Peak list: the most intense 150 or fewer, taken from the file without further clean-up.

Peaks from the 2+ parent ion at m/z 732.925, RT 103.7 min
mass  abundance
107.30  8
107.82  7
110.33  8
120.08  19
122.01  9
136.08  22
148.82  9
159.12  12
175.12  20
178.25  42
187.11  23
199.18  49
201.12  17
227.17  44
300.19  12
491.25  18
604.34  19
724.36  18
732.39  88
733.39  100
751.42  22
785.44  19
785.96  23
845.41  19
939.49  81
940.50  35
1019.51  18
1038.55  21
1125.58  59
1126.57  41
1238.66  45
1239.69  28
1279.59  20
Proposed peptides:
#1 ILLSVSTFITSQR: 0.99
Mods: none | Molecular formula: C66H113N17O20 | Matched intensity: 50% | Bonds covered: 8 of 12 | Precursor neutral mass: 1463.835 Da
Fragment ions: 120.08: imm. F, 175.12: y1, 187.11: int SV, 199.18: a2, 201.12: int LS, 227.17: b2, 300.19: int LSV, 491.25: y4, 604.34: y5, 751.42: y6, 939.49: y8, 940.50: y8 isotope, 1038.55: y9, 1125.58: y10, 1238.66: y11

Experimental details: Sample conditions: organism: Saccharomyces cerevisiae. Digest: trypsin. The spectra were recorded with HCD fragmentation.